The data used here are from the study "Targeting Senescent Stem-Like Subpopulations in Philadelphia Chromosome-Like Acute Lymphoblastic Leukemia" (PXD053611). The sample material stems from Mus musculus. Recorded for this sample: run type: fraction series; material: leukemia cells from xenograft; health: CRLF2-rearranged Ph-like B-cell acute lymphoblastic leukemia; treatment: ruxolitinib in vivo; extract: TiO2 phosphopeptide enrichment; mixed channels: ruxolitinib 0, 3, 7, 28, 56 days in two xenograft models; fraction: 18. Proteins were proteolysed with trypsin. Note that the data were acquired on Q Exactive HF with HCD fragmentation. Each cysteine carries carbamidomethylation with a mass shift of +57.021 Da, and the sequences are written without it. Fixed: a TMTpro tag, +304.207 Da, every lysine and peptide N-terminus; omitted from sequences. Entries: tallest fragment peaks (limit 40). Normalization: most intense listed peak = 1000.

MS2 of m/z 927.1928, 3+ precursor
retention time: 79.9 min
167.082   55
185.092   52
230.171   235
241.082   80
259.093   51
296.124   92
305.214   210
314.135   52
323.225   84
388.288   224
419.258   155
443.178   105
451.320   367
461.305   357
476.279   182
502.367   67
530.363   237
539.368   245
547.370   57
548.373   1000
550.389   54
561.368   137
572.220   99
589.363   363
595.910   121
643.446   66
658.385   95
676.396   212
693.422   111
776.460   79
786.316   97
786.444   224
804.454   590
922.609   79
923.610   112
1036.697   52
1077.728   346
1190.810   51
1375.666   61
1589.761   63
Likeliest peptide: NGLSQPSEEEVDIPKPK (confidence 0.99)
PTMs: only the fixed ones; Elemental formula: C104[13C]21H206N24[15N]6O39; Calculated monoisotopic mass: 2778.5585 Da; Share of listed intensity explained: 78%; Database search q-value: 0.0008; Source protein: Nucleolar RNA helicase 2 (Ddx21, Q9JIK5); Location: 186-202; Observed mass: 2778.557 Da; Order taken from the database: P6-E10, V11-D12, P14-K15
Peak labels:
167.082   55 (internal-PS-H2O)
185.092   52 (internal-PS)
230.171   235 (?)
241.082   80 (internal-EE-H2O)
259.093   51 (internal-EE)
296.124   92 (internal-PSE-H2O)
305.214   210 (cleaved tag)
314.135   52 (internal-PSE)
323.225   84 (?)
388.288   224 (?)
419.258   155 (b1)
443.178   105 (internal-PSEE)
451.320   367 (y1)
461.305   357 (?)
476.279   182 (b2)
502.367   67 (?)
530.363   237 (y2-H2O)
539.368   245 (y4 2+)
547.370   57 (?)
548.373   1000 (y2)
550.389   54 (?)
561.368   137 (a3)
572.220   99 (internal-PSEEE)
589.363   363 (b3)
595.910   121 (y5 2+)
643.446   66 (internal-IPK)
658.385   95 (b4-H2O)
676.396   212 (b4)
693.422   111 (?)
776.460   79 (a5)
786.316   97 (?)
786.444   224 (b5-H2O)
804.454   590 (b5)
922.609   79 (?)
923.610   112 (?)
1036.697   52 (?)
1077.728   346 (y4)
1190.810   51 (y5)
1375.666   61 (b10)
1589.761   63 (b12)